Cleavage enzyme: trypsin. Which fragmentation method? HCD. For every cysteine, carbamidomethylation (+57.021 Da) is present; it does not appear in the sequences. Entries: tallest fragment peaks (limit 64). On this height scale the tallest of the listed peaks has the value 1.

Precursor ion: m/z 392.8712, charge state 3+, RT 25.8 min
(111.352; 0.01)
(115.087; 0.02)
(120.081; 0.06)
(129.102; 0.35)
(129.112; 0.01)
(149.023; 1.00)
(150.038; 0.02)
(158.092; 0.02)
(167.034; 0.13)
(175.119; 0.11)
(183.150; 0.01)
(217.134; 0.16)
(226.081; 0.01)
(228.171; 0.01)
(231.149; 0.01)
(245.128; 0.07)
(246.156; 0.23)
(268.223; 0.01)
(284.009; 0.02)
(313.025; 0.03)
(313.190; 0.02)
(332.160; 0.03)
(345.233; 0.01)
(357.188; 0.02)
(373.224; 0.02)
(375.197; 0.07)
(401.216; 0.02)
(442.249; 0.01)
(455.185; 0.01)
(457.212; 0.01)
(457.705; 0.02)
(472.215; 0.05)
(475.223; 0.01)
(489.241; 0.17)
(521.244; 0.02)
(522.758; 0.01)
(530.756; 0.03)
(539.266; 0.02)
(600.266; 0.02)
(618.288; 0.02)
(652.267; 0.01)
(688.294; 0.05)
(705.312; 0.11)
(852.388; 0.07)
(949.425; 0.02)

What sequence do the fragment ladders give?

A precursor at m/z 392.8712 with charge 3+ means a neutral mass of 1175.592 Da.

For the y series, read from the C-terminus and start from water plus a proton (19.018):
y1 175.119: +156.101 = R
y2 246.156: +71.037 = A
y3 375.197: +129.041 = E
y4 489.241: +114.044 = N
y5 618.288: +129.047 = E
y6 705.312: +87.024 = S
y7 852.388: +147.076 = F
y8 949.425: +97.037 = P
How far from the last y ion to MH+? 227.17 = possibly K + V (order not shown)

The steps fix [227.17 Da]PFSENEAR, where a mass stands for residues that they leave open.

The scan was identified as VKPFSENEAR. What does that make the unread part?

Gap 227.17 -> VK (227.163)
The peptide's calculated mass is 1175.593 Da.

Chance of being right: 0.99
Annotation: 246.156 [y2] | 489.241 [y4] | 705.312 [y6] | 175.119 [y1] | 852.388 [y7] | 245.128 [y4^2] | 375.197 [y3] | 120.081 [imm(F)] | 472.215 [y4-NH3] | 688.294 [y6-NH3] | 332.160 [int PFS] | 530.756 [y9-NH3^2] | 158.092 [y1-NH3] | 373.224 [int KPF] | 357.188 [y3-H2O] | 949.425 [y8] | 600.266 [y5-H2O] | 539.266 [y9^2] | 618.288 [y5] | 475.223 [y8^2] | 129.112 [imm(R)] | 228.171 [b2]